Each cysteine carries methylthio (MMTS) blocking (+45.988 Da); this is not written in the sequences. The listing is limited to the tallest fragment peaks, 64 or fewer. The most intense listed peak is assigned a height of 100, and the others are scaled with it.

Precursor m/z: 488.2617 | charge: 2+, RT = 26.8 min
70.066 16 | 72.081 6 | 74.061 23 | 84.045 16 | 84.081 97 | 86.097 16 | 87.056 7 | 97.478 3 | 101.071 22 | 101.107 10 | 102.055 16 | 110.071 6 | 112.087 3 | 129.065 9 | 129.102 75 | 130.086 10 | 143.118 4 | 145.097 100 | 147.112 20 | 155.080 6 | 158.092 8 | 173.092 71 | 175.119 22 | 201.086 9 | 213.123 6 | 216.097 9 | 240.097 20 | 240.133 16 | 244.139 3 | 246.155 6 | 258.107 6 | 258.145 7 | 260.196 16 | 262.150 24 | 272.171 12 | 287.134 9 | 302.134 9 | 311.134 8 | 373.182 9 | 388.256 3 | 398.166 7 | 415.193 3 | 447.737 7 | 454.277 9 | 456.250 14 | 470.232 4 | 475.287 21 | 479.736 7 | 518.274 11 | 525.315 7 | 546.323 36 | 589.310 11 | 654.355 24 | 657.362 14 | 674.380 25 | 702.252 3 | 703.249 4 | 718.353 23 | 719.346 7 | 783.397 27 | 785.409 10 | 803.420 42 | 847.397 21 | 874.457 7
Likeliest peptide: TAEQASQIK
ID confidence: 0.90
Other contenders: nothing close
Modified residues: none; Precursor error: +5.7 ppm; Cleavages seen: 8 of 8; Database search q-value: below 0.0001; From protein: Maintenance of telomere capping protein 1 (MTC1, P47018); Residues: 170-178; Taxon: Saccharomyces cerevisiae; Measured neutral mass: 974.509 Da; Residues the ladder does not order: none
Peaks accounted for:
70.066 16 (unassigned) | 72.081 6 (unassigned) | 74.061 23 (a1) | 84.045 16 (immonium E-H2O) | 84.081 97 (immonium K-NH3) | 86.097 16 (immonium L/I) | 87.056 7 (unassigned) | 97.478 3 (unassigned) | 101.071 22 (immonium Q) | 101.107 10 (immonium K) | 102.055 16 (immonium E) | 110.071 6 (unassigned) | 112.087 3 (unassigned) | 129.065 9 (unassigned) | 129.102 75 (y1-H2O) | 130.086 10 (y1-NH3) | 143.118 4 (unassigned) | 145.097 100 (a2) | 147.112 20 (y1) | 155.080 6 (b2-H2O) | 158.092 8 (unassigned) | 173.092 71 (b2) | 175.119 22 (unassigned) | 201.086 9 (unassigned) | 213.123 6 (unassigned) | 216.097 9 (unassigned) | 240.097 20 (unassigned) | 240.133 16 (unassigned) | 244.139 3 (unassigned) | 246.155 6 (unassigned) | 258.107 6 (unassigned) | 258.145 7 (unassigned) | 260.196 16 (y2) | 262.150 24 (unassigned) | 272.171 12 (unassigned) | 287.134 9 (internal QAS) | 302.134 9 (b3) | 311.134 8 (unassigned) | 373.182 9 (unassigned) | 388.256 3 (y3) | 398.166 7 (unassigned) | 415.193 3 (internal QASQ) | 447.737 7 (unassigned) | 454.277 9 (unassigned) | 456.250 14 (unassigned) | 470.232 4 (unassigned) | 475.287 21 (y4) | 479.736 7 (unassigned) | 518.274 11 (unassigned) | 525.315 7 (unassigned) | 546.323 36 (y5) | 589.310 11 (unassigned) | 654.355 24 (unassigned) | 657.362 14 (unassigned) | 674.380 25 (y6) | 702.252 3 (unassigned) | 703.249 4 (unassigned) | 718.353 23 (unassigned) | 719.346 7 (unassigned) | 783.397 27 (unassigned) | 785.409 10 (y7-H2O) | 803.420 42 (y7) | 847.397 21 (unassigned) | 874.457 7 (y8)
Likely interfering peptide: KEEAPM[Oxidation]VR (2+), giving y1 175.12 | b2 258.15 | y4 518.27 | y5 589.31 | y6 718.35 | y7 847.40

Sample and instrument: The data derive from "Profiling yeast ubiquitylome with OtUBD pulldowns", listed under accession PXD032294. The biological source of the sample is Saccharomyces cerevisiae. Recorded for this sample: material: whole cell lysate, affinity pulldown eluate; medium: YPD; time: mid-exponential phase. Proteolytic enzyme: trypsin. MS used: Q Exactive.